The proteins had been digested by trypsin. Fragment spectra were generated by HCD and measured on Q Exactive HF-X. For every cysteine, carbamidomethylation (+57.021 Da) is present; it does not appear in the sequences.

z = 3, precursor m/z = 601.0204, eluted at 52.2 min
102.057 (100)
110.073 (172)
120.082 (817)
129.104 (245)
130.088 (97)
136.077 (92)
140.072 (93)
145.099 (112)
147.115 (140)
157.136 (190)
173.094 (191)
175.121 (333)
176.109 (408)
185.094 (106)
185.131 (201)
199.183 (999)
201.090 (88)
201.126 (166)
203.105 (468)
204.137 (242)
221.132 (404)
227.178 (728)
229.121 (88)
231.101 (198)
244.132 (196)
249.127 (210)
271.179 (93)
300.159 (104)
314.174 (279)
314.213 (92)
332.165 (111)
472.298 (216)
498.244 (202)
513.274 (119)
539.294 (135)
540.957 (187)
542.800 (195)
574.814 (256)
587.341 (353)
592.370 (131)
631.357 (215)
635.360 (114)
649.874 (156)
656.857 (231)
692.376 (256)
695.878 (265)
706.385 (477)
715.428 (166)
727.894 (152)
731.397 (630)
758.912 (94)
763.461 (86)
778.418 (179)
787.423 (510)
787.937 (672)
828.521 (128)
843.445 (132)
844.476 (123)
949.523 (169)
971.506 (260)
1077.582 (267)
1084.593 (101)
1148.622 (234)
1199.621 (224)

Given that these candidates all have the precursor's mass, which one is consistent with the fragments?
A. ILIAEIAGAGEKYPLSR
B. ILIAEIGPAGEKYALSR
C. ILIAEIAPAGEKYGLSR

(A)

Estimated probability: 99%
Fragment matches: {"imm. E": 102.057, "imm. Y": 136.077, "y1": 175.121, "a2": 199.183, "b2": 227.178, "internal IAE": 314.174, "y4": 472.298, "y10++": 539.294, "y11++": 574.814, "y12++": 631.357, "y5": 635.360, "y13++": 695.878, "y14++": 731.397, "y6": 763.461, "y15++": 787.937, "y16++": 844.476, "y8": 949.523, "y10": 1077.582, "y11": 1148.622}